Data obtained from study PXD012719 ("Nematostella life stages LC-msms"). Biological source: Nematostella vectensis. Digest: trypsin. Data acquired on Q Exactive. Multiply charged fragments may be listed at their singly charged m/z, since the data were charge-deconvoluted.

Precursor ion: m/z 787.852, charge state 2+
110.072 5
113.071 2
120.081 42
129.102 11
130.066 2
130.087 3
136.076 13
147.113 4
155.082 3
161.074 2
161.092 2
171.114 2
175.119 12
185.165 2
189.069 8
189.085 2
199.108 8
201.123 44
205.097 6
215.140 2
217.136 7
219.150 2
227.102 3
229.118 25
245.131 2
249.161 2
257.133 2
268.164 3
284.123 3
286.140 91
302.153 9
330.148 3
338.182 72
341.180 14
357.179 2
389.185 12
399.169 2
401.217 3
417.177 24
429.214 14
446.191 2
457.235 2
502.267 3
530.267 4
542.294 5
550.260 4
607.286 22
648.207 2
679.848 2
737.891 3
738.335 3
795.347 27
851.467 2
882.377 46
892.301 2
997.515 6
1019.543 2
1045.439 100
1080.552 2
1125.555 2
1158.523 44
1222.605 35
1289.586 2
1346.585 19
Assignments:
175.12  y1
338.18  y2
550.26  y4
607.29  y5
795.35  y7
882.38  y8
1045.44  y9
1158.52  y10
1346.59  y12
229.12  b2
286.14  b3
417.18  b4
530.27  b5
399.17  b4-H2O
201.12  a2
389.19  a4
502.27  a5
155.08  int(GP)
161.07  int(GM-CO)
171.11  int(IG)
189.07  int(GM)
217.14  int(MI-CO)
245.13  int(MI)
302.15  int(IGM)
136.08  Imm-Y
Assignment: N[+0.9840]IGMIYSGMGPDYR [98%]
Modified residues: deamidation on N1
Elemental formula: C68H103N17O22S2
Calculated mass: 1573.6905 Da
Matched intensity: 74%
Bond coverage: 10 of 13
Protein match: Proteasome subunit alpha type (NEMVEDRAFT_v1g165493, A7S263)
Observed mass: 1573.689 Da